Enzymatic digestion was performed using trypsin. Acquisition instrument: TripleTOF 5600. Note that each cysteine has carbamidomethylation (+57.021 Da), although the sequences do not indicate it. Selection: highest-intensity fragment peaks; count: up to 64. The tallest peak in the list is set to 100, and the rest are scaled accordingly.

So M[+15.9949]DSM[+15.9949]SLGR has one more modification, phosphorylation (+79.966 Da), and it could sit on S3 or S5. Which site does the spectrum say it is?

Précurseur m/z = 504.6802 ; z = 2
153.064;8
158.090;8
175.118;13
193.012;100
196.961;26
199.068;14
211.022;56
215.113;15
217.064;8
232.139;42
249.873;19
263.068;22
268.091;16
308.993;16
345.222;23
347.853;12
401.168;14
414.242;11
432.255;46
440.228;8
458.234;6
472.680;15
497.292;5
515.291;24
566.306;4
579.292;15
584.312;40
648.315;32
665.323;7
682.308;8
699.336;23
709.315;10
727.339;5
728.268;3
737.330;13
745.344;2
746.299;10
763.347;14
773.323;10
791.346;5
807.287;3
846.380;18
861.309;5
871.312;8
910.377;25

The assignment to S3 agrees with y4 at 432.255 and y5 at 579.292, while the assignment to S5 does not. M[+15.9949]DS[+79.9663]M[+15.9949]SLGR, modified at S3.

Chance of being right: 98%
Peak labels: y1-NH3 158.090, y1 175.118, y2-NH3 215.113, y2 232.139, b2 263.068, y3 345.222, y4-H2O 414.242, y4 432.255, prec-CH4SO++ 472.680, y5-CH4SO 515.291, y5 579.292, y6-H3PO4 648.315, y6-H2O 728.268, y6 746.299, y7-H3PO4 763.347, y7 861.309